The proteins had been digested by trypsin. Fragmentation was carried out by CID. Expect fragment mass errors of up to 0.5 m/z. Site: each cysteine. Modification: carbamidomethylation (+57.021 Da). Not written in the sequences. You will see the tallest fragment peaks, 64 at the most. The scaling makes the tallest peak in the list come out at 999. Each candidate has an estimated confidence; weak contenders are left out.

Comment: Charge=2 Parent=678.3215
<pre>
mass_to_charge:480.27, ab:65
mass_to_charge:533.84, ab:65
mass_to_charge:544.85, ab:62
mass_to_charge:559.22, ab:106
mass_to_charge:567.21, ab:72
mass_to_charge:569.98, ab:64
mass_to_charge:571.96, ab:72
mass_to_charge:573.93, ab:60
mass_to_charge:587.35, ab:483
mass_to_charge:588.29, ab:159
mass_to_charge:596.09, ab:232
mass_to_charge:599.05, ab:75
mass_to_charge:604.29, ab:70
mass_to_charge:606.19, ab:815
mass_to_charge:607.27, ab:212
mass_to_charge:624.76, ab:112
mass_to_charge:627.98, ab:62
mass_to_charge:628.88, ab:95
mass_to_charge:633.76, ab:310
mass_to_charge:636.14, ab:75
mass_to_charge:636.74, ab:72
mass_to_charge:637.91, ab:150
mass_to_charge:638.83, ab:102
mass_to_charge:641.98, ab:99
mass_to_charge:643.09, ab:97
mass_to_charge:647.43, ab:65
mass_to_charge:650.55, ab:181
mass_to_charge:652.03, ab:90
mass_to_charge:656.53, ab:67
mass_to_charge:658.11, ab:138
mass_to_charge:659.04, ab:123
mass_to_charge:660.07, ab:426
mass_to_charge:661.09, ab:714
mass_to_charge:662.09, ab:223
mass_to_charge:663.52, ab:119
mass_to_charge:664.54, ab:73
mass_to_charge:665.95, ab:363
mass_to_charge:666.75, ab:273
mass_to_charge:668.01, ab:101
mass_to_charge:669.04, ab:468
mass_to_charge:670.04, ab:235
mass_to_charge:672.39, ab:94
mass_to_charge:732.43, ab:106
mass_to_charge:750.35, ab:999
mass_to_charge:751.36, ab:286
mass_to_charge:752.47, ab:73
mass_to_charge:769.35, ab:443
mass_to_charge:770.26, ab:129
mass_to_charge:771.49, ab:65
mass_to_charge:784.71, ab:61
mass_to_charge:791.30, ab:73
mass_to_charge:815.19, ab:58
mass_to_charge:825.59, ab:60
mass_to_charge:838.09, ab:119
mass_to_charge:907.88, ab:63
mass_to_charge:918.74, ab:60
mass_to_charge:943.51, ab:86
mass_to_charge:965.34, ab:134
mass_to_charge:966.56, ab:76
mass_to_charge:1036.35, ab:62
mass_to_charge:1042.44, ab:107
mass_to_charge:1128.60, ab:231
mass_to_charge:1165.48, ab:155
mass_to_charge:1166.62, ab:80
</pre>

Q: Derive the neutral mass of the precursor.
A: 1354.628 Da, found by subtracting 1.00728 from the m/z and multiplying the difference by 2.

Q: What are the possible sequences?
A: DVVYEYPVAETA, probability 99%

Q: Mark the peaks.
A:
587.35,y6
750.35,y7
1042.44,y9
606.19,b5
769.35,b6
965.34,b8
1036.35,b9
1165.48,b10
669.04,p-H2O^2+
607.27,b5 isotope
751.36,y7 isotope
770.26,b6 isotope
1166.62,b10 isotope

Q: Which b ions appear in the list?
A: b5, b6, b8, b9 and b10.